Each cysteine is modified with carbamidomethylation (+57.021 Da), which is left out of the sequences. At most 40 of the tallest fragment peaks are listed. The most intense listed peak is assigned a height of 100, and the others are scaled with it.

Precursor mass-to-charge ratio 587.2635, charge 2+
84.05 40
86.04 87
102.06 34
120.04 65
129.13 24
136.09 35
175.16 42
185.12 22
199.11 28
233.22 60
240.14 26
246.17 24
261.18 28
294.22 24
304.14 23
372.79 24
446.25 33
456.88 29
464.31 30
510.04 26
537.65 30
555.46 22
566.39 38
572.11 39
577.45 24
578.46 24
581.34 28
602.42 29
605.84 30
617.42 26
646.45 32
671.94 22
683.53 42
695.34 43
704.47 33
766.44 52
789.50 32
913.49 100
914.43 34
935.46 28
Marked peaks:
m/z 175.16: y1 +R
m/z 246.17: y2 +A
m/z 695.34: y5 +CCE
m/z 766.44: y6 +A
m/z 913.49: y7 +F
m/z 261.18: b2 +LF
m/z 233.22: a2
m/z 120.04: immonium F
m/z 914.43: y7 iso1
Possible peptides:
1) LFFACCEAR (confidence 99%)
PTMs: only the fixed ones
Monoisotopic mass: 1172.5107 Da
Mass error: +1.5 ppm
Bonds covered: 5 of 8
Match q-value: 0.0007
Protein: Uncharacterized protein (TGME49_319900, S8F9P9)
Taxon: Toxoplasma gondii
Precursor neutral mass: 1172.512 Da

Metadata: This one is from Toxoplasma gondii. The peptides come from proteins digested with trypsin. Instrument = Orbitrap Eclipse. Fragment masses are of low resolution, good to about 0.5 m/z.